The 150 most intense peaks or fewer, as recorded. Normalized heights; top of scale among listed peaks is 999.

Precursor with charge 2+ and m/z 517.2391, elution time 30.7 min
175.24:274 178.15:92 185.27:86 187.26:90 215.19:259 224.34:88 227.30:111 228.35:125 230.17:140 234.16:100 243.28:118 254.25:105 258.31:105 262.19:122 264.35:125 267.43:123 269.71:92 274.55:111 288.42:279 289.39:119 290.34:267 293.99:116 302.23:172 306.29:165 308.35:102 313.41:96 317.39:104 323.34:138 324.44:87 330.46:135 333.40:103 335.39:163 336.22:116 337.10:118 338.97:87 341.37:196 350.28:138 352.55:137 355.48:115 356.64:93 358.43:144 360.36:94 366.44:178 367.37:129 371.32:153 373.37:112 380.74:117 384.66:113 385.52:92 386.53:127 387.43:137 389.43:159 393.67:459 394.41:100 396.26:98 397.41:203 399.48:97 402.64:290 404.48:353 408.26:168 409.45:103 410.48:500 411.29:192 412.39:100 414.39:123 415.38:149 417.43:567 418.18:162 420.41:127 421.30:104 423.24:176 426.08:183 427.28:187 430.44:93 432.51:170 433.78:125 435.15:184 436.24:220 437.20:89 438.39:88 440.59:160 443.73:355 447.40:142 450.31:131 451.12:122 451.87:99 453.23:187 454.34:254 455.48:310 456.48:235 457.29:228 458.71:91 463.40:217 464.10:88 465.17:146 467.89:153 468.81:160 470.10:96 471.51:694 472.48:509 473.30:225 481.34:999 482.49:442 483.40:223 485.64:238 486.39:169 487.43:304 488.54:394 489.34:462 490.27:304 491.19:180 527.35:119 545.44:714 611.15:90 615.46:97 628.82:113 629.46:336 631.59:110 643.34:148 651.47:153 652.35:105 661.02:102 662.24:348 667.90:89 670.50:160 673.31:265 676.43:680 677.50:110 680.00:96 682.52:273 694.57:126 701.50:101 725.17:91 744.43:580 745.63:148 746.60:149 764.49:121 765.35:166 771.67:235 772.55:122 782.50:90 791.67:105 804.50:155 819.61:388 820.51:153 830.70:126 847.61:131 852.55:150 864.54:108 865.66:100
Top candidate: DNQMQELR
Posterior probability: 0.98
Modified residues: none; Theoretical neutral mass: 1032.4658 Da; Precursor mass error: -2.1 ppm; Explained intensity: 12%; Cleavages seen: 6 of 7; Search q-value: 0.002; Source protein: Ataxin-2 homolog (Atx2, Q8SWR8); Measured neutral mass: 1032.464 Da; Order taken from the database: D1-N2
Labelled peaks: 545.44 = y(4) | 676.43 = y(5) | 417.43 = y(3) | 489.34 = b(4) | 288.42 = y(2) | 175.24 = y(1) | 804.50 = y(6) | 230.17 = b(2) | 677.50 = y(5)+i

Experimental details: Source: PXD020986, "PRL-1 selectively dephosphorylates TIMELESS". Sample origin: Drosophila melanogaster. Sample conditions: strain: S2; material: cells, immunoprecipitated gel band. Protease for the digest: trypsin. How were the spectra acquired? On LTQ Orbitrap Elite, using CID. Expect fragment mass errors of up to 0.5 m/z.